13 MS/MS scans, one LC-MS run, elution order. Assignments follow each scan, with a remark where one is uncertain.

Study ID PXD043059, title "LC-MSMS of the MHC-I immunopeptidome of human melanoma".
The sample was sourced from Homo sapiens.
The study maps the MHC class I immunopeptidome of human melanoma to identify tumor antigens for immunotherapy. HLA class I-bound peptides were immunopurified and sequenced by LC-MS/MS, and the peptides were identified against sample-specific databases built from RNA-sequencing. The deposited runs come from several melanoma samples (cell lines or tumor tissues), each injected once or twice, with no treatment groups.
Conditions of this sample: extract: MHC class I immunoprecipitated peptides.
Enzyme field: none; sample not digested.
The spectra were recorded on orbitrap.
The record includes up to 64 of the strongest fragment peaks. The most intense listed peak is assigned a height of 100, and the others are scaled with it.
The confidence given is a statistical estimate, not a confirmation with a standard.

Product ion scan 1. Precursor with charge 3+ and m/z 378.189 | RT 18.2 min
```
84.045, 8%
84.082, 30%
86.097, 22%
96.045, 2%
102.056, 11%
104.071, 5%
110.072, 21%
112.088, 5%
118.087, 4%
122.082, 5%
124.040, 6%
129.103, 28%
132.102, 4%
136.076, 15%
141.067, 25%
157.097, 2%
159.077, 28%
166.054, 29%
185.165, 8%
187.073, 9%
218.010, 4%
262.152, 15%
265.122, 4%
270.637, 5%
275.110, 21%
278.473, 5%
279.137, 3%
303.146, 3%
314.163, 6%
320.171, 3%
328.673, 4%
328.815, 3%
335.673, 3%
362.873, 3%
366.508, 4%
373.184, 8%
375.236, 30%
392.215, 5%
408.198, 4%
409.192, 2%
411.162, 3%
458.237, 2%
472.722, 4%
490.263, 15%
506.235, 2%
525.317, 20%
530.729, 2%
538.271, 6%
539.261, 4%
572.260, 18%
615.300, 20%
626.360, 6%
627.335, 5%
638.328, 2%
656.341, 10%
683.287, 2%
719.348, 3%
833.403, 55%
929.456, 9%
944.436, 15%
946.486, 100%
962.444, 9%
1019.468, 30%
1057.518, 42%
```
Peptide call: unidentified

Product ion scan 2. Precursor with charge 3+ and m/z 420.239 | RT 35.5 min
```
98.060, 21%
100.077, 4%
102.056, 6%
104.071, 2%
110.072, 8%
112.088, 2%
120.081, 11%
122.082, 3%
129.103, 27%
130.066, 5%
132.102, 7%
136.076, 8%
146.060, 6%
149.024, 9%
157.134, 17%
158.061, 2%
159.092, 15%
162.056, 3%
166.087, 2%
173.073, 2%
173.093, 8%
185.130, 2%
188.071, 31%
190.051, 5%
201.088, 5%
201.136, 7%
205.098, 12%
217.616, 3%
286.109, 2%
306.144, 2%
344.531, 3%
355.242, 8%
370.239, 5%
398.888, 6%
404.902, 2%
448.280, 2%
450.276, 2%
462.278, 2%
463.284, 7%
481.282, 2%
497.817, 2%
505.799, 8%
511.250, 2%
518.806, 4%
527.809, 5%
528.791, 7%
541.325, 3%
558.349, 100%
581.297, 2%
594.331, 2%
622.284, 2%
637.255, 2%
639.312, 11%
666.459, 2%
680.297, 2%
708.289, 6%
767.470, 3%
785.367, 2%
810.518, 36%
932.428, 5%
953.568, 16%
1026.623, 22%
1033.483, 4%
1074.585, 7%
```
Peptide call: none found

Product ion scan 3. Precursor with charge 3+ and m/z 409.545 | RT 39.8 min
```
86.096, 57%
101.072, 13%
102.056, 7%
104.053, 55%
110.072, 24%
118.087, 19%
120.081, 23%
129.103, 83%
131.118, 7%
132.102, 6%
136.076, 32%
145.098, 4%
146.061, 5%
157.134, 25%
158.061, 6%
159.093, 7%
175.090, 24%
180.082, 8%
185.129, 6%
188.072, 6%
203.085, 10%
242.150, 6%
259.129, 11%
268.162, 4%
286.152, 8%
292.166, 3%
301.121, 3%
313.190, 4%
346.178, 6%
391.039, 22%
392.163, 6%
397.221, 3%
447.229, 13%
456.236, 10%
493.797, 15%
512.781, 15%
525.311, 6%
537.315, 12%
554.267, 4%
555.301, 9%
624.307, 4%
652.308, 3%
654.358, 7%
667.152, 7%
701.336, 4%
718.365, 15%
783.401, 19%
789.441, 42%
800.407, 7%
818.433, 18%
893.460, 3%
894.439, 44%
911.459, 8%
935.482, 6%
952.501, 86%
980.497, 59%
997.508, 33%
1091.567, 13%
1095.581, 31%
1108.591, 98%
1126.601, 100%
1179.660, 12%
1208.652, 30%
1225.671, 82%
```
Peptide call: MALQEEKQHL
Chance of being right: 0.99
Elemental formula: C52H87N15O17S
Peak labels: L/I immonium 86.096, Q immonium 101.072, E immonium 102.056, M immonium 104.053, H immonium 110.072, y1 132.102, a2 175.090, b2 203.085, internal ALQ 313.190, y3 397.221, y7-H2O++ 447.229, y7++ 456.236, y8++ 512.781, y4 525.311, y5 654.358, y6 783.401, y7-H2O 893.460, y7-NH3 894.439, y7 911.459, y9 1095.581

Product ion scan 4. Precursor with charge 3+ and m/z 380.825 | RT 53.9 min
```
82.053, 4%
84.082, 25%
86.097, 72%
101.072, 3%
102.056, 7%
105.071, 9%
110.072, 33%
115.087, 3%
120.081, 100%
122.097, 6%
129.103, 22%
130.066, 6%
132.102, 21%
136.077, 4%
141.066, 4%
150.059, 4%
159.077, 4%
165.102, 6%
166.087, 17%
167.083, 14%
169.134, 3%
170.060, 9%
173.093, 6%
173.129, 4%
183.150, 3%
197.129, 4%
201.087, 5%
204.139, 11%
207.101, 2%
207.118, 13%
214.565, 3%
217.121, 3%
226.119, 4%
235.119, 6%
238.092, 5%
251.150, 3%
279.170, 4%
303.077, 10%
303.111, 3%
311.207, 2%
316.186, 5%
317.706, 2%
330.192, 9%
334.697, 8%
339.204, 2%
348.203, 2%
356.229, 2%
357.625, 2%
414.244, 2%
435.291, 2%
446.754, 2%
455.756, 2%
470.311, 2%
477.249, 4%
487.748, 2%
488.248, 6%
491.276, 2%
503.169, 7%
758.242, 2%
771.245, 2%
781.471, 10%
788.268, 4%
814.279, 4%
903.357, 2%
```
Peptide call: no confident match

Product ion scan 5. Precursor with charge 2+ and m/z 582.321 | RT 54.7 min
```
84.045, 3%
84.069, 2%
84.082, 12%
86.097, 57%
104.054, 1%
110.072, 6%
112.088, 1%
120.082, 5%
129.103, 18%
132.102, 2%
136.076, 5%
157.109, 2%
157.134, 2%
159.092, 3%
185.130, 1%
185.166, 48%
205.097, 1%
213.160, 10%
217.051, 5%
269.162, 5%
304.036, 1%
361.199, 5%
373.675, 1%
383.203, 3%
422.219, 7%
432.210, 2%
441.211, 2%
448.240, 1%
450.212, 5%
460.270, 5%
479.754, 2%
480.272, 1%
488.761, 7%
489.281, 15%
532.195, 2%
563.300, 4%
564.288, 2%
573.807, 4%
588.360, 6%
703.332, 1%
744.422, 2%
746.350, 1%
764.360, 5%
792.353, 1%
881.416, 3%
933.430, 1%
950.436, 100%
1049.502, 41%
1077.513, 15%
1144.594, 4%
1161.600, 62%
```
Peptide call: no reliable match

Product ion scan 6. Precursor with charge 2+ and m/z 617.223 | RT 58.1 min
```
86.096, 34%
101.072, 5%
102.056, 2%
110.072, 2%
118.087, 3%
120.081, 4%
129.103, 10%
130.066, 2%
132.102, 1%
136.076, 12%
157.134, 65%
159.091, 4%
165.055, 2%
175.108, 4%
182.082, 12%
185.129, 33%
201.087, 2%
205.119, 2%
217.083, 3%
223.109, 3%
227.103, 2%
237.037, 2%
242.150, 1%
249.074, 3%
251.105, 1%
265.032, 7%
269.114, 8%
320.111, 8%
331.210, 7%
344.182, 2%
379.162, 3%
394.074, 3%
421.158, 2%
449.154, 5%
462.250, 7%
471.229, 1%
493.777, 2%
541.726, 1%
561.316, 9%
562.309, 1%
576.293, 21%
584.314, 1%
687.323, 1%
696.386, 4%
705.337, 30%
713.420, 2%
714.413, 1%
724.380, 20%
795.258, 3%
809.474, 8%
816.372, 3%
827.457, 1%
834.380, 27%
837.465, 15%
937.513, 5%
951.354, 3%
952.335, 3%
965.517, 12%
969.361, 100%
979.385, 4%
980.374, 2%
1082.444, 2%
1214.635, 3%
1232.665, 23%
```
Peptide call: unidentified

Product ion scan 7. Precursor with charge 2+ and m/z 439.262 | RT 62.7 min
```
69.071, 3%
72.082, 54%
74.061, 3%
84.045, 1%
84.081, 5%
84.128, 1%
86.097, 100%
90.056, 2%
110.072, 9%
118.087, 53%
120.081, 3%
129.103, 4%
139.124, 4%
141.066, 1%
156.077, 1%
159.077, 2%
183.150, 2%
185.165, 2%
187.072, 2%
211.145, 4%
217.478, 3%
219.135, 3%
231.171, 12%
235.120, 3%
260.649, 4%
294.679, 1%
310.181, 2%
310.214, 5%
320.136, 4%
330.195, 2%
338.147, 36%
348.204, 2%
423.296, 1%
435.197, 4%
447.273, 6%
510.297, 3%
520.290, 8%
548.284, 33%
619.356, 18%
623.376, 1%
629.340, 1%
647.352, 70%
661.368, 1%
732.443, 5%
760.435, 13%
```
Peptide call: AEHPIVIV
Chance of being right: 0.85
Elemental formula: C41H68N10O11
Peak labels: V immonium 72.082, E-H2O immonium 84.045, L/I immonium 86.097, H immonium 110.072, y1 118.087, internal PI-CO 183.150, internal PI 211.145, y2 231.171, internal HP 235.120, internal PIV 310.214, b3-H2O 320.136, b3 338.147, internal HPI 348.204, internal PIVI 423.296, b4 435.197, internal HPIV 447.273, a5 520.290, b5 548.284, a6 619.356, b6-H2O 629.340, b6 647.352, a7 732.443, b7 760.435

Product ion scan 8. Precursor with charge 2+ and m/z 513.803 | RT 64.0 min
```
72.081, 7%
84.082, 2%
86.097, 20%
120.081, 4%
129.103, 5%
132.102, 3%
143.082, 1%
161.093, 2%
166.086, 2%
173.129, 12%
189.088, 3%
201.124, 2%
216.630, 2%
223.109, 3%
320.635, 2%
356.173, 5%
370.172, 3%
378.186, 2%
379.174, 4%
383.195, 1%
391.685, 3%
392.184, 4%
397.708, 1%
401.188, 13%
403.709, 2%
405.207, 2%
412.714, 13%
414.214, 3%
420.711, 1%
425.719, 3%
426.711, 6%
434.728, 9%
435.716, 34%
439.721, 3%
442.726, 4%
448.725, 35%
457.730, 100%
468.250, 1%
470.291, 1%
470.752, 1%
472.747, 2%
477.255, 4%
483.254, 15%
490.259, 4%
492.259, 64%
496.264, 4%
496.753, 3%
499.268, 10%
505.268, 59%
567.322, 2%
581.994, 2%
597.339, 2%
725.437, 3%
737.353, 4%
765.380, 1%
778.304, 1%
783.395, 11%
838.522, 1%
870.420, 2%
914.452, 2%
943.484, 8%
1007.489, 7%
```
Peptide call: STLKKVFGF
Chance of being right: 0.85
Elemental formula: C50H79N11O12
Peak labels: V immonium 72.081, K-NH3 immonium 84.082, L/I immonium 86.097, F immonium 120.081, a2 161.093, y1 166.086, b2 189.088, y2 223.109, y3 370.172, y8++ 470.291, y5 597.339, y6 725.437, y7 838.522

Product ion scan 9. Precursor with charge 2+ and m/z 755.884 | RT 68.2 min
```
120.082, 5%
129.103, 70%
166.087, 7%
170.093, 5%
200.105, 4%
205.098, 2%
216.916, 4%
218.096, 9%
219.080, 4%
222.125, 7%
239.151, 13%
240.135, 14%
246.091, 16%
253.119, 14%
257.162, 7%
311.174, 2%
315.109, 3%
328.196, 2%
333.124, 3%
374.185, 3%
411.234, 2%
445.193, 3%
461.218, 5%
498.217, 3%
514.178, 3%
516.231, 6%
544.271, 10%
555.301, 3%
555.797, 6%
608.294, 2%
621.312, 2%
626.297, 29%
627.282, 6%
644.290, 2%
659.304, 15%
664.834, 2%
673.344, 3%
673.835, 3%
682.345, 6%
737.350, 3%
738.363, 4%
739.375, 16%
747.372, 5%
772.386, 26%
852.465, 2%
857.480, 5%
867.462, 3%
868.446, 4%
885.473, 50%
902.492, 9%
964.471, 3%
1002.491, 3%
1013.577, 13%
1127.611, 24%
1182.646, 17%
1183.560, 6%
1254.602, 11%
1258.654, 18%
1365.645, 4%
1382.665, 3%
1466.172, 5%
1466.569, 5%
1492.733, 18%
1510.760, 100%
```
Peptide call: KQATDDIIKNMSF
Chance of being right: 0.99
Elemental formula: C65H107N17O22S
Peak labels: F immonium 120.082, y1 166.087, internal QA 200.105, internal NM-CO 218.096, internal MS 219.080, b2-H2O 239.151, b2-NH3 240.135, internal NM 246.091, y2 253.119, b2 257.162, b3-NH3 311.174, b3 328.196, internal NMS 333.124, internal KNM 374.185, b4-H2O 411.234, internal TDDI 445.193, internal KNMS 461.218, b5 544.271, b10-H2O++ 555.301, b10-NH3++ 555.797, y5-H2O 608.294, b11-NH3++ 621.312, y5 626.297, b6 659.304, b12-NH3++ 664.834, b12++ 673.344, y6 739.375, prec-NH3++ 747.372, b7 772.386, y7 852.465, a8 857.480, b8-H2O 867.462, b8-NH3 868.446, b8 885.473, b9 1013.577, b10 1127.611, y10 1183.560, y11 1254.602, b11 1258.654, y12-NH3 1365.645, y12 1382.665, prec 1510.760

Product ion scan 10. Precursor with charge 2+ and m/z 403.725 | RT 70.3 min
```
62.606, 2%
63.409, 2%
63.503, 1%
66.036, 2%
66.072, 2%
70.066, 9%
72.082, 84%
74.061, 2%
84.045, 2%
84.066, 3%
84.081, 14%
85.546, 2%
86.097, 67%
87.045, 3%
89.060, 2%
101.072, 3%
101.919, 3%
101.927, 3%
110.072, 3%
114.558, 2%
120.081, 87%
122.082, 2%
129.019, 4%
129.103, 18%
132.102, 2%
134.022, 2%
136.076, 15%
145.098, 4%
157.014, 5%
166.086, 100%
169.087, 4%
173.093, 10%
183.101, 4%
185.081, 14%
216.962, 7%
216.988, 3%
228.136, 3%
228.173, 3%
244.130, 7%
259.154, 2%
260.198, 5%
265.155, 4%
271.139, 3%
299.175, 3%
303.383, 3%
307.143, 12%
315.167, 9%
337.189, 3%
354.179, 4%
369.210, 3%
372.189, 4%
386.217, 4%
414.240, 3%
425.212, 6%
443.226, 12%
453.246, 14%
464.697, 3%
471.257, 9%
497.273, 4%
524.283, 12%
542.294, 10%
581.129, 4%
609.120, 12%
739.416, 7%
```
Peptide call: TAAAVGAVF
Chance of being right: 0.95
Elemental formula: C37H59N9O11
Peak labels: V immonium 72.082, a1 74.061, F immonium 120.081, a2 145.098, y1 166.086, b2 173.093, internal AVG 228.136, b3 244.130, y2 265.155, internal AAVG 299.175, b4 315.167, b5 414.240, b6-H2O 453.246, b6 471.257, b7-H2O 524.283, b7 542.294

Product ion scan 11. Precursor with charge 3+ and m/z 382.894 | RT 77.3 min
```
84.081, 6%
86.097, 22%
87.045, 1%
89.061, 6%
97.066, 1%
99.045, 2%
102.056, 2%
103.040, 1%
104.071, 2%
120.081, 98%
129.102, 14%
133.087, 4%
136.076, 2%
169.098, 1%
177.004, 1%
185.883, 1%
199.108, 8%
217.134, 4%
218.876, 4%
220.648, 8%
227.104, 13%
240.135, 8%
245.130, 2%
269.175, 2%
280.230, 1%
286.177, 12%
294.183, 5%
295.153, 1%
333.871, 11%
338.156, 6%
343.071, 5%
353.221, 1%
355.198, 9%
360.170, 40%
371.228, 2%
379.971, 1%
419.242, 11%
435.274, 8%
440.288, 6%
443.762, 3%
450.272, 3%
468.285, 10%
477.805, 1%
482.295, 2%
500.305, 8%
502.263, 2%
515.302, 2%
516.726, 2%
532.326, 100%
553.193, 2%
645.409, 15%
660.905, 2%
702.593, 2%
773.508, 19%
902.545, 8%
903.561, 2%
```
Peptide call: FPEKIPFRL
Chance of being right: 0.98
Elemental formula: C57H87N13O12
Peak labels: K-NH3 immonium 84.081, L/I immonium 86.097, E immonium 102.056, F immonium 120.081, internal PE-CO 199.108, a2 217.134, internal PE 227.104, b2 245.130, y8+++ 333.871, internal EKI-H2O 353.221, internal PEK 355.198, internal EKI 371.228, y3 435.274, internal PEKI 468.285, y8++ 500.305, b4 502.263, y4-NH3 515.302, y4 532.326, y5 645.409, y6 773.508, y7 902.545

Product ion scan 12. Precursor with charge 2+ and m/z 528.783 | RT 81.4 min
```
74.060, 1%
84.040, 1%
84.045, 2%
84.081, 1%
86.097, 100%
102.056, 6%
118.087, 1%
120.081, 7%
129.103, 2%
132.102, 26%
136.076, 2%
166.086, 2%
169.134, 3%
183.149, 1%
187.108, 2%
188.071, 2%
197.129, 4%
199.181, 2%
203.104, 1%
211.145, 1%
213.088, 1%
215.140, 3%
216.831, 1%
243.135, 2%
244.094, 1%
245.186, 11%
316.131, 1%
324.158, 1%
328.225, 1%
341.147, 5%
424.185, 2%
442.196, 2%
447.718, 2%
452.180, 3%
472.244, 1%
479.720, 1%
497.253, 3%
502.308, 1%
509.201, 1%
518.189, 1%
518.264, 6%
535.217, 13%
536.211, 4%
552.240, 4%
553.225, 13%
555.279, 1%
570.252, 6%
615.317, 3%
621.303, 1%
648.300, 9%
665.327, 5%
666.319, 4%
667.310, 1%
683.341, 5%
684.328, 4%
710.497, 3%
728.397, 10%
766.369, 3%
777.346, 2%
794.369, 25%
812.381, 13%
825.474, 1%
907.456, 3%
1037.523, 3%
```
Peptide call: QPDQTLEIL
Chance of being right: 0.90
Elemental formula: C46H77N11O17
Peak labels: T immonium 74.060, E-H2O immonium 84.045, L/I immonium 86.097, E immonium 102.056, y1 132.102, internal TL-H2O 197.129, internal PD 213.088, internal TL 215.140, internal LE 243.135, internal DQ 244.094, y2 245.186, b3 341.147, internal PDQT 442.196, b4-NH3 452.180, internal QTLE 472.244, b5-H2O 552.240, b5-NH3 553.225, internal PDQTL 555.279, b5 570.252, b6-H2O 665.327, b6 683.341, b7-H2O 794.369, b7 812.381, b8-H2O 907.456

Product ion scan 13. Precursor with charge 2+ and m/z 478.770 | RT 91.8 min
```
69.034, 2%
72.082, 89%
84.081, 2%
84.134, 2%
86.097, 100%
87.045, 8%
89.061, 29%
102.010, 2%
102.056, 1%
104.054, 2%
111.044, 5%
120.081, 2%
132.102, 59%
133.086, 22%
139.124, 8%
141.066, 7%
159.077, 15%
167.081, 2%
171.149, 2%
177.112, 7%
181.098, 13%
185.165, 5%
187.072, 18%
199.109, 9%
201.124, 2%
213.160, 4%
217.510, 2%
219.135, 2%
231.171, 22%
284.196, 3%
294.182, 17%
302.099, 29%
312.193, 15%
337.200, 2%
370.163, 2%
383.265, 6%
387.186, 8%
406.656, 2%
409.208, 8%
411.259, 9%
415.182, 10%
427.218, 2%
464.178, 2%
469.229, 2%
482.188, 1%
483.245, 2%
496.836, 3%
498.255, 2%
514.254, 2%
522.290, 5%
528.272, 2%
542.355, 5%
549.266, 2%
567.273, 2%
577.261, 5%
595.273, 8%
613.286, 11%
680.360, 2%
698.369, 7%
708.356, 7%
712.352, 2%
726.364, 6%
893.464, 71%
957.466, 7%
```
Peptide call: GEDLPTIVI
Chance of being right: 0.90
Elemental formula: C43H73N9O15
Peak labels: V immonium 72.082, L/I immonium 86.097, E immonium 102.056, y1 132.102, a2 159.077, internal PT-H2O 181.098, b2 187.072, internal PT 199.109, y2-H2O 213.160, y2 231.171, internal LPT-H2O 294.182, b3 302.099, internal LPT 312.193, a4 387.186, internal PTIV 411.259, b4 415.182, internal DLPT 427.218, y5 542.355, b6-H2O 595.273, b6 613.286, a7 698.369, b7-H2O 708.356, b7 726.364